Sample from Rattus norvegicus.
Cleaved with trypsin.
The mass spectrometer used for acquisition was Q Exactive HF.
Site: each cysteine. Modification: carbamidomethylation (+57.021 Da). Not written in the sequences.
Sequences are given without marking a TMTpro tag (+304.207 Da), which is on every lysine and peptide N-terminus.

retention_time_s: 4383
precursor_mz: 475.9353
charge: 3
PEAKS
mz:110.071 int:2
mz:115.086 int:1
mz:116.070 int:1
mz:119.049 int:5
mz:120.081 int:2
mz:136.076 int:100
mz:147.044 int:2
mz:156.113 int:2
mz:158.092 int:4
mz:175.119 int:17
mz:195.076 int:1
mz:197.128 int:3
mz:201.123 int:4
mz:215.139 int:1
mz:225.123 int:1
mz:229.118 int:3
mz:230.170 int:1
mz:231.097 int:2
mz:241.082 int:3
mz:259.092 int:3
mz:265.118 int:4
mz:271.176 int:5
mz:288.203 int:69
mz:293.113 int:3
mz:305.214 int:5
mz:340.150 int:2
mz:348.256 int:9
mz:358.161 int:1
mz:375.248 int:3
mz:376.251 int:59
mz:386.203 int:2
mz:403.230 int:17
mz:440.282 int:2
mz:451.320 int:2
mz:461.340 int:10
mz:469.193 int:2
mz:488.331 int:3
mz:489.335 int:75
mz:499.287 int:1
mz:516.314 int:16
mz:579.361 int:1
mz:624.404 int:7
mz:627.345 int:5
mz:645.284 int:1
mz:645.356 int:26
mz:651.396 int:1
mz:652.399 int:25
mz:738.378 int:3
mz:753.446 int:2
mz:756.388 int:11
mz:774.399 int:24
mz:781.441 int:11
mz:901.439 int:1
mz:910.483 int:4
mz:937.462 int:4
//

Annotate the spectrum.
y1 +R (175.12), y2 +L (288.20), y3 +D (403.23), y4 +L (516.31), y5 +E (645.36), y6 +E (774.40), y7 +Y (937.46), b1 +A (376.25), b2 +L (489.34), b3 +Y (652.40), b4 +E (781.44), b5 +E (910.48), y1-NH3 (158.09), y2-NH3 (271.18), y3-NH3 (386.20), y4-NH3 (499.29), y5-H2O (627.35), y6-H2O (756.39), a1 (348.26), a2 (461.34), a3 (624.40), a4 (753.45), int. LD-CO (201.12), int. LD (229.12), int. EE-CO (231.10), int. EE-H2O (241.08), int. EE (259.09), int. YE-CO (265.12), int. YE (293.11), int. ELD-H2O (340.15), int. ELD (358.16), imm(Y) (136.08), whole tag (305.21)

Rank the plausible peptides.
ALYEELDLR
ID confidence: 99%

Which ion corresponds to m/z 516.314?
It is y4 at m/z 516.314: the last 4 residues (LDLR), charge 1+.

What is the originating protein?
Farnesyl pyrophosphate synthase (Fdps, P05369), residues 303 to 311; the same sequence is also encoded elsewhere (other genes: 1).